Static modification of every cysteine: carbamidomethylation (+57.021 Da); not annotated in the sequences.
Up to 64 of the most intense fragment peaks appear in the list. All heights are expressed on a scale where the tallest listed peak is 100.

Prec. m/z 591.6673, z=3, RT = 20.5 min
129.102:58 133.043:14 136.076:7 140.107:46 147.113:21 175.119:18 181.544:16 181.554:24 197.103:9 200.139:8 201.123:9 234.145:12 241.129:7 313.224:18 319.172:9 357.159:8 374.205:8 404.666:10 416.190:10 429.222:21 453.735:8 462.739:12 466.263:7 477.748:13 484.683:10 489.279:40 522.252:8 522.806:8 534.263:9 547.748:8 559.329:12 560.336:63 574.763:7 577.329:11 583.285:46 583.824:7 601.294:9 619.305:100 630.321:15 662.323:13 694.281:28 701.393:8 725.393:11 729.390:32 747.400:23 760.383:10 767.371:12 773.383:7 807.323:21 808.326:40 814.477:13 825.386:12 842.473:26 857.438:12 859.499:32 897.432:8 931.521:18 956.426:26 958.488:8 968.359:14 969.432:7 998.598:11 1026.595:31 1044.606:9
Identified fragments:
  129.102 y1-H2O
  147.113 y1
  234.145 y2
  241.129 b2-NH3
  374.205 y8 2+
  466.263 y9 2+
  522.252 y6
  522.806 y10 2+
  601.294 y7-H2O
  619.305 y7
  630.321 b6
  701.393 a7
  729.390 b7
  747.400 y8
  814.477 a8
  842.473 b8
  931.521 y9
  998.598 a9
  1026.595 b9
  1044.606 y10
Interpretation: TRPSSTVIK[+56.0262]KPSGGSSK
Certainty: fairly confident
Modified residues: propionylation on K9
Error: +0.5 ppm
Explained intensity: 37%
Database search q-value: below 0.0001
From protein: Heterochromatin protein 1-binding protein 3 (HP1BP3, Q5SSJ5)
Location: 509-525
Organism: Homo sapiens
Stretches of unproven order: T1-T6, S12-S15

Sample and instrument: The study's record names Escherichia coli and Homo sapiens. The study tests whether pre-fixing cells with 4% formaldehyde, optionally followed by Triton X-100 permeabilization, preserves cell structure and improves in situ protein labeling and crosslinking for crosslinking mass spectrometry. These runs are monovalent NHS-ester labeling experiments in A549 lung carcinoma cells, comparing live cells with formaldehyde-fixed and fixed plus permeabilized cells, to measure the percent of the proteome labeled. Experimental condition: strain: A549; material: cells; treatment: 4% formaldehyde fixation; dose: 1 mM labeling reagent; time: 30 min labeling; medium: Ham's F-12K with 10% FBS. The protease here was trypsin. Instrument and fragmentation method: Orbitrap Eclipse, HCD.